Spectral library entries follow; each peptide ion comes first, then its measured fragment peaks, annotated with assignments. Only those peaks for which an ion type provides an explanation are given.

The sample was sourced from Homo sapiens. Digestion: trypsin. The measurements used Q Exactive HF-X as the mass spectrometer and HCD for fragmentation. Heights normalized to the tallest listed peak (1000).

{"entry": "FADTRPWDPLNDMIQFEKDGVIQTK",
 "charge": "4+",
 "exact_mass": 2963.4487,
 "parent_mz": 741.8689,
 "msms": [[219.11, 574, "b2"], [248.16, 363, "y2"], [361.12, 198, "int. NDM"], [376.22, 258, "y3"], [399.17, 126, "int. PWD"], [440.21, 143, "int. DPLN"], [486.22, 129, "b8-H2O(2+)"], [489.30, 200, "y4"], [495.23, 156, "b8(2+)"], [543.75, 186, "b9(2+)"], [544.25, 197, "b9(2+) isotope"], [628.35, 1000, "y6-NH3"], [638.34, 183, "y11-NH3(2+)"], [645.39, 253, "y6"], [646.84, 131, "y11(2+)"], [659.33, 128, "y17(3+)"], [703.39, 314, "y12(2+)"], [760.41, 250, "y7"], [768.90, 163, "y13(2+)"], [771.34, 471, "b13-H2O(2+)"], [817.40, 155, "y14-H2O(2+)"], [826.41, 232, "y14(2+)"], [874.42, 127, "b7"], [877.77, 248, "y22(3+)"], [883.45, 798, "y15(2+)"], [888.50, 154, "y8"], [916.11, 323, "y23(3+)"], [939.79, 199, "y24(3+)"], [988.50, 237, "y17(2+)"], [989.45, 915, "b8"], [1017.54, 204, "y9"], [1018.55, 235, "y9 isotope"], [1164.61, 335, "y10"], [1292.67, 200, "y11"], [1409.68, 129, "b24(2+)"]]}
Reliability: very high

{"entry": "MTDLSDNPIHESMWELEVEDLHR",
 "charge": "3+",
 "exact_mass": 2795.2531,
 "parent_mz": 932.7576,
 "msms": [[205.10, 404, "a2"], [330.11, 250, "b3-H2O"], [348.12, 586, "b3"], [425.26, 425, "y3"], [505.77, 121, "y8(2+)"], [540.29, 396, "y4"], [669.33, 555, "y5"], [768.40, 841, "y6"], [879.43, 160, "y7-H2O"], [893.89, 206, "b15(2+)"], [897.44, 1000, "y7"], [905.42, 291, "y14(2+)"], [1010.51, 951, "y8"], [1124.52, 189, "b10"], [1139.57, 468, "y9"], [1168.53, 282, "y19(2+)"], [1282.59, 217, "y21(2+)"], [1325.63, 313, "y10"], [1471.61, 260, "b13"], [1543.72, 248, "y12"], [1657.67, 213, "b14"]]}
Reliability: very high

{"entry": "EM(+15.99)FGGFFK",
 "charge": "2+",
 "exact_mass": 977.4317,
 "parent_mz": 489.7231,
 "msms": [[84.04, 89, "immonium E-H2O"], [84.08, 180, "immonium K-NH3"], [102.06, 117, "a1"], [104.05, 54, "immonium M"], [120.08, 1000, "immonium F"], [129.10, 304, "y1-H2O"], [130.09, 122, "y1-NH3"], [147.11, 274, "y1"], [213.09, 74, "b2-CH4SO"], [259.07, 252, "b2-H2O"], [294.18, 103, "y2"], [498.27, 52, "y4"], [555.29, 147, "y5"], [702.36, 210, "y6"]]}
Reliability: very high

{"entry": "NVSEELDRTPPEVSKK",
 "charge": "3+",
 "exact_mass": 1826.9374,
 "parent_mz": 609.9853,
 "msms": [[129.10, 304, "y1-H2O"], [130.09, 57, "y1-NH3"], [147.11, 126, "y1"], [186.12, 1000, "a2"], [214.12, 228, "b2"], [275.21, 51, "y2"], [362.24, 66, "y3"], [392.73, 26, "y7(2+)"], [461.31, 54, "y4"], [521.31, 44, "y9(2+)"], [578.81, 52, "y10(2+)"], [635.36, 46, "y11(2+)"], [687.40, 40, "y6"], [699.88, 73, "y12(2+)"], [764.41, 122, "y13(2+)"], [784.45, 51, "y7"], [798.92, 90, "y14-H2O(2+)"], [807.92, 995, "y14(2+)"], [857.45, 58, "y15(2+)"]]}
Reliability: very high